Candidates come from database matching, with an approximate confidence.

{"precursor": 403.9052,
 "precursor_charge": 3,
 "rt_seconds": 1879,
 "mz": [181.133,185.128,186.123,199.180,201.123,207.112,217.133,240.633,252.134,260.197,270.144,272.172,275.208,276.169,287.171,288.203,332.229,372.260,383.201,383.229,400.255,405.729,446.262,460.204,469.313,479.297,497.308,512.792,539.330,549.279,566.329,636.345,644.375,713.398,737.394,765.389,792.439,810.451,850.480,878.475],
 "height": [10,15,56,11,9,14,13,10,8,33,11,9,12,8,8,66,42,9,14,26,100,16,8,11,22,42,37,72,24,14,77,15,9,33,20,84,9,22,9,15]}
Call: KSALPFSFGKK (prob. 0.99)
Calculated mass: 1208.6917 Da
Precursor mass error: +1.7 ppm
Intensity explained: 56%
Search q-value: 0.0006
Protein match: Meiotic expression up-regulated protein 6 PH domain-containing protein (CTHT_0073550, G0SHV9)
Position in protein: 466-476
Neutral mass: 1208.694 Da
Order not shown by the fragments: K1-A3
What each peak is: 400.255 b(4), 566.329 y(5), 186.123 int GK, 479.297 y(4), 332.229 y(3), 497.308 b(5), 713.398 y(6), 383.229 b(4)-17, 810.451 y(7), 469.313 a(5), 405.729 y(7)^2, 878.475 b(8), 185.128 int AL, 275.208 y(2), 270.144 b(3)-17, 372.260 a(4), 850.480 a(8), 792.439 y(7)-18, 644.375 b(6), 287.171 b(3)

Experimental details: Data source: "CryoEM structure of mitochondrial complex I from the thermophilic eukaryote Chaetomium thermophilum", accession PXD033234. Source species: Thermochaetoides thermophila. The sample: material: purified mitochondrial complex I. Enzyme: trypsin. The spectra come from Orbitrap Fusion Lumos, and fragmentation was by HCD.